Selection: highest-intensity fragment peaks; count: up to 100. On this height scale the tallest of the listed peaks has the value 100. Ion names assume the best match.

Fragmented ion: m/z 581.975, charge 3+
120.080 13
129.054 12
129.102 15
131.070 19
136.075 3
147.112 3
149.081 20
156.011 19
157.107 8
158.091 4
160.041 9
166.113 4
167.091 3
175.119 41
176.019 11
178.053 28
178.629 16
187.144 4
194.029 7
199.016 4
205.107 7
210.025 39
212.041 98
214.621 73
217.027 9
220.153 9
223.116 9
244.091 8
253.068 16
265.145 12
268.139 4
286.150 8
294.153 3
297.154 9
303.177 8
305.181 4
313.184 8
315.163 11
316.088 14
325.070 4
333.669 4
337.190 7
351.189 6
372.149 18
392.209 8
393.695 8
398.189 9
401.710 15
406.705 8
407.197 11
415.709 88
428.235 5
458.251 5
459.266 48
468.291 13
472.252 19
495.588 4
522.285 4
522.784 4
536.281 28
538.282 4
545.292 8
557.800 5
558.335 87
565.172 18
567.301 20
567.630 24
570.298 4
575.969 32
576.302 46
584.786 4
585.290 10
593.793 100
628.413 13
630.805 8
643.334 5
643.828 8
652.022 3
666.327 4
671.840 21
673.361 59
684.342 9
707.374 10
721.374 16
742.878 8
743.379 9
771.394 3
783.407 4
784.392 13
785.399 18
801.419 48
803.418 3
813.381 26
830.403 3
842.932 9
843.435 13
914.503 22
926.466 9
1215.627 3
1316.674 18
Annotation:
m/z 175.119: y1
m/z 303.177: y2
m/z 459.266: y4
m/z 558.335: y5
m/z 673.361: y6
m/z 801.419: y7
m/z 914.503: y8
m/z 1215.627: y11
m/z 1316.674: y12
m/z 157.107: b2^2
m/z 428.235: b3
m/z 214.621: b3^2
m/z 265.145: b4^2
m/z 351.189: b6^2
m/z 830.403: b7
m/z 415.709: b7^2
m/z 472.252: b8^2
m/z 536.281: b9^2
m/z 593.793: b10^2
m/z 643.334: b11^2
m/z 671.840: b12^2
m/z 721.374: b13^2
m/z 785.399: b14^2
m/z 158.091: y1-17
m/z 286.150: y2-17
m/z 783.407: y7-18
m/z 784.392: y7-17
m/z 392.209: y7-18^2
m/z 684.342: b6-17
m/z 813.381: b7-17
m/z 406.705: b7-18^2
m/z 407.197: b7-17^2
m/z 926.466: b8-17
m/z 584.786: b10-18^2
m/z 575.969: prec-18^3
m/z 576.302: prec-17^3
m/z 244.091: int QD
Match: RRDTATEIQDVGVQR
Confidence: 99%
Elemental formula: C70H122N26O26
Monoisotopic mass: 1742.9024 Da
Matched intensity: 57%
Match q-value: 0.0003
From protein: RIKEN cDNA 4930407I10 gene (4930407I10Rik, D3Z5T8)
Position in protein: 957-971
Protein's organism: Mus musculus
Measured neutral mass: 1742.903 Da

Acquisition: Sampled organism(s): Mus musculus. Recorded for this sample: material: testis lysate; treatment: immunoprecipitation with anti-SMG7. Proteins were proteolysed with trypsin. The spectra come from LTQ Orbitrap Elite, and fragmentation was by HCD.